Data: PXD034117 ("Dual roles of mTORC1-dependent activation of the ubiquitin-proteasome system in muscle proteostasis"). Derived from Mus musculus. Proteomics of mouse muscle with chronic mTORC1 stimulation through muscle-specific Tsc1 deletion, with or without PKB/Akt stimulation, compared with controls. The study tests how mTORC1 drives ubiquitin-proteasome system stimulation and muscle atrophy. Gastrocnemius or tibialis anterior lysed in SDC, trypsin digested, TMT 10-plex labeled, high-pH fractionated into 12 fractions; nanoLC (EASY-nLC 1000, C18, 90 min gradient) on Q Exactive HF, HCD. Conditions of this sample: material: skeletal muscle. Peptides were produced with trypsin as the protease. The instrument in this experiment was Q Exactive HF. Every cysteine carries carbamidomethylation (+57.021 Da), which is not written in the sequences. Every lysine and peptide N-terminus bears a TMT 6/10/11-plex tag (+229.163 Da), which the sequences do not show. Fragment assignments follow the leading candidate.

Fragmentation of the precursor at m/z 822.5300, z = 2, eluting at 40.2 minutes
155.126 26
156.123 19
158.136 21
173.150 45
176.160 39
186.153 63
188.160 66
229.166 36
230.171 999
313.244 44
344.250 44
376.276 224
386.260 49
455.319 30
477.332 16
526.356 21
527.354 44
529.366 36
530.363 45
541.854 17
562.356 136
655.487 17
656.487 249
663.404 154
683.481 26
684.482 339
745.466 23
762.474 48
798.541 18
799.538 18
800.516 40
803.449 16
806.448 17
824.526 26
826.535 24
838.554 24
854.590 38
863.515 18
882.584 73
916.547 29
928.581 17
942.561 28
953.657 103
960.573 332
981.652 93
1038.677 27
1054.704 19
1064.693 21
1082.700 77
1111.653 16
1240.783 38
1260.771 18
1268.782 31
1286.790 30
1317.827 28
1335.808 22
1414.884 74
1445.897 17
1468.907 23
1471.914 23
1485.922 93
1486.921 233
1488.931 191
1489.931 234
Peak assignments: y1 +K 376.28, y2 +W 562.36, y3 +T 663.40, y4 +V 762.47, y5 +T 863.52, y6 +P 960.57, y7 +K 1317.83, b2 +PK 684.48, b4 +PT 882.58, b5 +V 981.65, b6 +T 1082.70, b6^2 541.85, b7 +W 1268.78, y6-H2O 942.56, b6-H2O 1064.69, a2 656.49, a4 854.59, a5 953.66, a6 1054.70, a7 1240.78, tag ion 230.17
Top hit: PKPTVTWK
Match confidence: confident, 99%
Next best: -
Formula: C70[13C]12H133N14[15N]3O17
Theoretical neutral mass: 1643.0379 Da
Precursor error: +4.6 ppm
Backbone bonds with an ion: 7 of 7
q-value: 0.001
Protein's organism: Mus musculus
Precursor neutral mass: 1643.045 Da
Order not fixed by the main ion series: none